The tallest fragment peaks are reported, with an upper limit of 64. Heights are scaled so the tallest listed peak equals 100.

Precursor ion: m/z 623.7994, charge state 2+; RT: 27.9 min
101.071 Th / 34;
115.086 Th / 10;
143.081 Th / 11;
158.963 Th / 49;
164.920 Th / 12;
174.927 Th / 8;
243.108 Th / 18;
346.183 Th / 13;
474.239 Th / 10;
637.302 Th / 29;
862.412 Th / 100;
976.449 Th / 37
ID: AAQNPQYQGGGR
P(correct): 99%
Precursor error: -0.6 ppm
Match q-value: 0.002
From protein: Midasin (MDN1, Q12019)
Specificity: one end was not made by the enzyme
Ions assigned:
101.071 Th / 34 immonium Q;
115.086 Th / 10 a2;
143.081 Th / 11 b2;
158.963 Th / 49 none;
164.920 Th / 12 none;
174.927 Th / 8 none;
243.108 Th / 18 internal QN;
346.183 Th / 13 y4;
474.239 Th / 10 y5;
637.302 Th / 29 y6;
862.412 Th / 100 y8;
976.449 Th / 37 y9

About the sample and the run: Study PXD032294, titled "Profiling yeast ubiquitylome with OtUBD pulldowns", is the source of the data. The sample analysed here came from Saccharomyces cerevisiae. Recorded for this sample: material: whole cell lysate, affinity pulldown eluate; medium: YPD; time: mid-exponential phase. Proteins were proteolysed with trypsin. Instrument for these spectra: Q Exactive.